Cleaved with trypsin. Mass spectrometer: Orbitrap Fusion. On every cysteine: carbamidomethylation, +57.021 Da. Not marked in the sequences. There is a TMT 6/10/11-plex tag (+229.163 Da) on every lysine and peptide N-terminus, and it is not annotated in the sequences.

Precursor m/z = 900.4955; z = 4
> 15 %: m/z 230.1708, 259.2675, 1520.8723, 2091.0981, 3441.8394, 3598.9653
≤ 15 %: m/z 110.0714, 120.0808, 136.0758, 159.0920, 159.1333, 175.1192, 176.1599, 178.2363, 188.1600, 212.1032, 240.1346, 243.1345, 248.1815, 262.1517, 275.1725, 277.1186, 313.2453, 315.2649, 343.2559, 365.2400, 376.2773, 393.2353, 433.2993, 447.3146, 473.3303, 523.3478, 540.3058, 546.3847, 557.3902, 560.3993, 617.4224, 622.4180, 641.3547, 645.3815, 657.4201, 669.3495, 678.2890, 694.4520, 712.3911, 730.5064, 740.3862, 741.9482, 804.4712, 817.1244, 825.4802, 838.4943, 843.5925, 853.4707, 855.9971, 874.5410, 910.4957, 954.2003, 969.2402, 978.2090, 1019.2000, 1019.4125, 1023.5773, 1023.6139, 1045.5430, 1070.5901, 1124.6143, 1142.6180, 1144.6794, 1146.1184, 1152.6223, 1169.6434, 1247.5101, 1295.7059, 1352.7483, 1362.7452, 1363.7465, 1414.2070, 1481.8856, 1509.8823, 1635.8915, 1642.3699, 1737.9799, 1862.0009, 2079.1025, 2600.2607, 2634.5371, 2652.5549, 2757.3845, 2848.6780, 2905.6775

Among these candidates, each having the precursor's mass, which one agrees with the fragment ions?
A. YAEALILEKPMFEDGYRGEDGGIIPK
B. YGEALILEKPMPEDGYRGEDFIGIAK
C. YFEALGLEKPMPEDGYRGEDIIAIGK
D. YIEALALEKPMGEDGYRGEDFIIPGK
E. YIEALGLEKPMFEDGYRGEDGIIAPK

The answer is C. b and y ions matched: 3 for A, 6 for B, 22 for C, 3 for D and 4 for E.

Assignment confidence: very strong, 99%
Fragment assignments: 230.1708 [whole tag], 3598.9653 [parent], 1520.8723 [y12], 433.2993 [y2], 740.3862 [b4], 669.3495 [b3], 843.5925 [y6], 1509.8823 [b9], 376.2773 [y1], 617.4224 [y4], 1862.0009 [y15], 393.2353 [b1], 853.4707 [b5], 910.4957 [b6], 2079.1025 [b14], 546.3847 [y3], 1737.9799 [b11], 1152.6223 [b8], 1481.8856 [a9], 365.2400 [a1], 730.5064 [y5], 540.3058 [b2], 120.0808 [F immonium], 1023.5773 [b7], 641.3547 [a3], 136.0758 [Y immonium], 1635.8915 [y13], 1045.5430 [y17^2], 657.4201 [int. GLEK], 1144.6794 [y9], 712.3911 [a4], 825.4802 [a5]